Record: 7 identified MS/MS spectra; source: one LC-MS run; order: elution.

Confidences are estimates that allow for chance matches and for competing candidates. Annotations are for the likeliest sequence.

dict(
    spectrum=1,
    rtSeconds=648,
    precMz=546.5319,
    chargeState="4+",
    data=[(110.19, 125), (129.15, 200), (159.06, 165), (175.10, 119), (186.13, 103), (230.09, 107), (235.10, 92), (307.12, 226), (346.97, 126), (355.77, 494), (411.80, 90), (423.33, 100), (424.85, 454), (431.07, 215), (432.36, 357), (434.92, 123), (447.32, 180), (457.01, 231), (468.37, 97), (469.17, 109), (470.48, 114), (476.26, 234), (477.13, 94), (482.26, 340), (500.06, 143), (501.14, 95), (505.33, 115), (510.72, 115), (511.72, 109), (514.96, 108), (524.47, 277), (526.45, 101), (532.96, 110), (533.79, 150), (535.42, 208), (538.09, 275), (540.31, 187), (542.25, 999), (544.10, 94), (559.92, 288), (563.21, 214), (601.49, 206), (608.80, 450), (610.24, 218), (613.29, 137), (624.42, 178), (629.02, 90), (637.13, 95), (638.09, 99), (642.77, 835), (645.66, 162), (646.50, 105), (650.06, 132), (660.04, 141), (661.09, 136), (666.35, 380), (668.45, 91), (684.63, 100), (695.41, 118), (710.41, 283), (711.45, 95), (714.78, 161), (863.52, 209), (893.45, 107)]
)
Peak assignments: y6 at 695.41 | y8 +PA at 863.52 | y8++ at 432.36 | y10+++ +TT at 355.77 | b7++ at 411.80 | b8 +A at 893.45 | b8++ at 447.32 | b12++ at 610.24 | y1-H2O at 129.15 | b10++ or y10-H2O++ at 524.47 | b11++ or y11-H2O++ at 559.92 | precursor-H2O++++ at 542.25
Peptide: HVQRGDEAPGATTPASHRAPK - 0.99
Modified residues: none | Molecular formula: C91H147N33O30 | Calculated monoisotopic mass: 2182.0992 Da | Bonds covered: 6 of 20

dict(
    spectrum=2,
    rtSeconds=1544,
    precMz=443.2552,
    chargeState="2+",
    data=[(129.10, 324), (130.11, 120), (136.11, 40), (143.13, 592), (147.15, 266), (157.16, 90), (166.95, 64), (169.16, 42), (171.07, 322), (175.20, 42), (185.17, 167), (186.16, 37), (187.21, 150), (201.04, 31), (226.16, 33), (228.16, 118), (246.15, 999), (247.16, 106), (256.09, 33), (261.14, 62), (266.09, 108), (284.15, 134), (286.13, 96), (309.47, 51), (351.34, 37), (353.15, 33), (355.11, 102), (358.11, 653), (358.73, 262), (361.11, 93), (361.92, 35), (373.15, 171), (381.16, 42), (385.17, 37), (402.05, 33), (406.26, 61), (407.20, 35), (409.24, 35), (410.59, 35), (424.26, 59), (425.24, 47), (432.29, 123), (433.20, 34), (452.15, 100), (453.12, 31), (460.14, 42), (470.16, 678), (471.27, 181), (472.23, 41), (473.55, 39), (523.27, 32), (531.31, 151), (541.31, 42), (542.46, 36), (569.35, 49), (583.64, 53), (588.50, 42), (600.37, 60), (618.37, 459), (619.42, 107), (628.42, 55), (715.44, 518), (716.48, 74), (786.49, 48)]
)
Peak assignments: y1 +K at 147.15 | y2 +V at 246.15 | y3 +D at 361.11 | y4 +A at 432.29 | y5 +V at 531.31 | y5++ at 266.09 | y6 +S at 618.37 | y7 +P at 715.44 | y7++ at 358.11 | y8 +A at 786.49 | b2 +VA at 171.07 | b4 +PS at 355.11 | y1-H2O at 129.10 | y2-H2O at 228.16 | y6-H2O at 600.37 | a2 at 143.13 | y4 isotope at 433.20 | y6 isotope at 619.42 | y7 isotope at 716.48
Peptide: VAPSVADVK - 0.99
Modified residues: none | Molecular formula: C39H68N10O13 | Calculated monoisotopic mass: 884.4967 Da | Bonds covered: 8 of 8

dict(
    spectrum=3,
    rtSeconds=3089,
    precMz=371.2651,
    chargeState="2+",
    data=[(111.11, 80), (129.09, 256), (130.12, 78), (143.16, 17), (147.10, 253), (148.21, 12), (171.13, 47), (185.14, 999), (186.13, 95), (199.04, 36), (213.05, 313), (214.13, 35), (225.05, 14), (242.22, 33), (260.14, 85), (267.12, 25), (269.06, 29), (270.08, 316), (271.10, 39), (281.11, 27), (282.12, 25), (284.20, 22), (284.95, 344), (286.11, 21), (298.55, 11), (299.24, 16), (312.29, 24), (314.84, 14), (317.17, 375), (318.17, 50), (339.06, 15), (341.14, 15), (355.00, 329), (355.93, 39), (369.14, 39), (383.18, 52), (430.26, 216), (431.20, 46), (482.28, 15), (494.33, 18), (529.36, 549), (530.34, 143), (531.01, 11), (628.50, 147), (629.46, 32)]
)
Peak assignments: y1 +K at 147.10 | y2 +L at 260.14 | y3 +G at 317.17 | y4 +I at 430.26 | y5 +V at 529.36 | y6 +V at 628.50 | b2 +LV at 213.05 | b3 +V at 312.29 | b5 +IG at 482.28 | y1-H2O at 129.09 | y2-H2O at 242.22 | a2 at 185.14 | a3 at 284.20 | y4 isotope at 431.20 | y5 isotope at 530.34 | y6 isotope at 629.46
Peptide: LVVIGLK - 0.99
Modified residues: none | Molecular formula: C36H68N8O8 | Calculated monoisotopic mass: 740.5160 Da | Bonds covered: 6 of 6

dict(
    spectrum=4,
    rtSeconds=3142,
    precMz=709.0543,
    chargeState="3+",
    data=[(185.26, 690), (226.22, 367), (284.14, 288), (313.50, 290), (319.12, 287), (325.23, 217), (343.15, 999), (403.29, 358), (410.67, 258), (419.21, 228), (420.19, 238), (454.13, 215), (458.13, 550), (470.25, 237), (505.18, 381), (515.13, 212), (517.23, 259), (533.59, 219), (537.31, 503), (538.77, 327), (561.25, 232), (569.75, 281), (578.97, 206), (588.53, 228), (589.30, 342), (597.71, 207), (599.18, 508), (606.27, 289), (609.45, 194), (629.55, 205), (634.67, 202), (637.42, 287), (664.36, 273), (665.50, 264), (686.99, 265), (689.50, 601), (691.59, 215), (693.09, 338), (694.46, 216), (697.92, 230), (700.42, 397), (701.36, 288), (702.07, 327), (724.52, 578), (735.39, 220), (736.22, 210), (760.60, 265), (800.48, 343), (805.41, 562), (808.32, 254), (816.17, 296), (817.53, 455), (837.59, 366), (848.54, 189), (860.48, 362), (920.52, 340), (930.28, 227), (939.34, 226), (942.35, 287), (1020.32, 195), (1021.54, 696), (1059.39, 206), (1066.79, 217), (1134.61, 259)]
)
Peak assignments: y3 +SGR at 319.12 | y4 +T at 420.19 | y5 +P at 517.23 | y6 +A at 588.53 | y7 +T at 689.50 | y9 +GN at 860.48 | y11 +AQ at 1059.39 | b6++ at 313.50 | b7 +V at 724.52 | b8 +L at 837.59 | b10 +TQ at 1066.79 | b11++ +A at 569.75 | b16++ at 805.41 | b3-NH3 at 325.23 | b15-H2O++ at 760.60
Peptide: RNAVIAVLTQAQGNTAPTSGR - 0.99
Modified residues: none | Molecular formula: C88H153N31O30 | Calculated monoisotopic mass: 2124.1400 Da | Bonds covered: 11 of 20 | Taxon: Methylorubrum extorquens

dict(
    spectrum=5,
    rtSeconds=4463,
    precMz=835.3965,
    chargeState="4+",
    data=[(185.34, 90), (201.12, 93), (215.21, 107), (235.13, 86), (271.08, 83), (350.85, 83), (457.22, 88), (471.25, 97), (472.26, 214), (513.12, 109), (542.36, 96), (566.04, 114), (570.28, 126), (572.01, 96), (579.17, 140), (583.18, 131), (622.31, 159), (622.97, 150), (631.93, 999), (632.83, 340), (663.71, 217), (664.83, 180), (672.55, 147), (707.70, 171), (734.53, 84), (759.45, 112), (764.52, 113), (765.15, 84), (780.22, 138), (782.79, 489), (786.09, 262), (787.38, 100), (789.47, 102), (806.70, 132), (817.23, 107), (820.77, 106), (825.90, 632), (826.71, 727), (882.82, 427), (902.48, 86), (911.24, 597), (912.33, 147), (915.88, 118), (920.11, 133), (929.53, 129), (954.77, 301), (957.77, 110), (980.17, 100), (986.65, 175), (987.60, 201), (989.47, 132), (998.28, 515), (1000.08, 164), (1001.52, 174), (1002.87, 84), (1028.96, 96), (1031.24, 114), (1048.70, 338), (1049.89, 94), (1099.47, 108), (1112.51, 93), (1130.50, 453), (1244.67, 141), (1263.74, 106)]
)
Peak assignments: y9 at 957.77 | y12++ +PHA at 631.93 | y15++ +GED at 782.79 | y16++ +S at 825.90 | y17++ +L at 882.82 | y18++ +G at 911.24 | y19++ +S at 954.77 | y20++ +S at 998.28 | y21++ +T at 1048.70 | b11 at 1001.52 | b12 +E at 1130.50 | b12-H2O at 1112.51 | y12-H2O or y25-H2O++ at 1244.67
Peptide: AGGDGSLC[Carbamidomethyl]DPAEITSSGLSGEDPHAHAALALFSK - 0.90
Modified residues: carbamidomethylation on C8 | Molecular formula: C141H220N40O52S | Calculated monoisotopic mass: 3337.5521 Da | Bonds covered: 11 of 33

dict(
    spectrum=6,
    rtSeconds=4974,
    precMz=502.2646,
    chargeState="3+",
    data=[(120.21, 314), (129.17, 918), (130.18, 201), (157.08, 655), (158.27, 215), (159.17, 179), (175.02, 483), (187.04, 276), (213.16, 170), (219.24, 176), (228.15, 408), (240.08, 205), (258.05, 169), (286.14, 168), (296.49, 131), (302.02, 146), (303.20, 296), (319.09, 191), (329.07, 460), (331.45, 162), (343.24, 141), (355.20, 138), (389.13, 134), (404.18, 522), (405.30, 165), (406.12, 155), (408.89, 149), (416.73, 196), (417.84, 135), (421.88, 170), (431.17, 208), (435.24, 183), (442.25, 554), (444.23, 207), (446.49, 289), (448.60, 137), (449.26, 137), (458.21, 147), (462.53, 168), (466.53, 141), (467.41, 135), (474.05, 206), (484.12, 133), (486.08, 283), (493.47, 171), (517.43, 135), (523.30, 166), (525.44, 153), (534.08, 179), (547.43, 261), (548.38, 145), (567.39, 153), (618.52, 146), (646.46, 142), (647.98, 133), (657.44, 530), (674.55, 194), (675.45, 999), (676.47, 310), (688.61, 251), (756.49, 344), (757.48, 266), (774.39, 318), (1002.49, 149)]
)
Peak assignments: y1 +R at 175.02 | y3 +GA at 303.20 | y4 +T at 404.18 | y5 +L at 517.43 | y7 +GT at 675.45 | y8 +V at 774.39 | b2 +GV at 157.08 | b3 +A at 228.15 | y3-NH3 at 286.14 | y10-H2O at 1002.49 | b10-H2O++ at 435.24 | a2 at 129.17 | b10++ or y9-H2O++ at 444.23 | y4 isotope at 405.30 | y7 isotope at 676.47
Peptide: GVASVADMVGTLTGAR - 0.99
Modified residues: none | Molecular formula: C62H109N19O22S | Calculated monoisotopic mass: 1503.7715 Da | Bonds covered: 8 of 15

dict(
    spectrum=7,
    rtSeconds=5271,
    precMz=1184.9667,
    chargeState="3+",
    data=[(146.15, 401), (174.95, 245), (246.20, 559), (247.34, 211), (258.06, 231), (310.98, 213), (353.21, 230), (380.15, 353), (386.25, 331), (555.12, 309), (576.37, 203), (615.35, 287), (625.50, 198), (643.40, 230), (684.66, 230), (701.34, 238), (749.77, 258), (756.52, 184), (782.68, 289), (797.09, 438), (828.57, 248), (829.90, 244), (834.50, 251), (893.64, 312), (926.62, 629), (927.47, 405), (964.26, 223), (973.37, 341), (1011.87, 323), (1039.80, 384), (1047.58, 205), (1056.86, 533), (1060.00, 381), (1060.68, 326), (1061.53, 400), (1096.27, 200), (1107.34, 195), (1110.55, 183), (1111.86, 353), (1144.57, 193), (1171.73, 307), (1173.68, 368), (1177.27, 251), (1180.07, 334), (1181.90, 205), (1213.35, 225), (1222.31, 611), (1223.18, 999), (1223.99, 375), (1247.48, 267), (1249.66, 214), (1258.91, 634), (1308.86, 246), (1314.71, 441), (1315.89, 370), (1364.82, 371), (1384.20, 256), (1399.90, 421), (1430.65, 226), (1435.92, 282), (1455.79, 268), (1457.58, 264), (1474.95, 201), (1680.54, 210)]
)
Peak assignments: y2 +AR at 246.20 | y11 at 1308.86 | y17++ at 1011.87 | y18++ +P at 1060.00 | y20++ +NL at 1173.68 | y21++ +P at 1222.31 | y26++ at 1455.79 | b6 at 643.40 | b7 +L at 756.52 | b9 +AV at 926.62 | b10 +I at 1039.80 | b11 +A at 1110.55 | y21-H2O++ at 1213.35 | b6-H2O at 625.50 | b9 isotope at 927.47
Peptide: HGFTSLLAVIAPNLPC[Carbamidomethyl]KPNTLMFNKVTINDAR - 0.90
Modified residues: carbamidomethylation on C16 | Molecular formula: C159H258N44O44S2 | Calculated monoisotopic mass: 3551.8745 Da | Bonds covered: 10 of 31 | Taxon: Methylorubrum extorquens

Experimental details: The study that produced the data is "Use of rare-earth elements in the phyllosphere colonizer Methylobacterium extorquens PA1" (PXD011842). The sample under study is from Methylorubrum extorquens PA1. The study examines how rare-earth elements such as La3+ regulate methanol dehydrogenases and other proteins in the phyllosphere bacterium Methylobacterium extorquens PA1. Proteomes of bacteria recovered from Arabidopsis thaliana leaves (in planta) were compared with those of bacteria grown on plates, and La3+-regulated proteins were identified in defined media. Recorded for this sample: strain: PA1; material: bacterial cells. Proteolysis was carried out with trypsin. Peptides were fragmented with HCD and the spectra were recorded on Orbitrap Fusion. Low-resolution MS/MS; allow 0.5 m/z on fragment masses.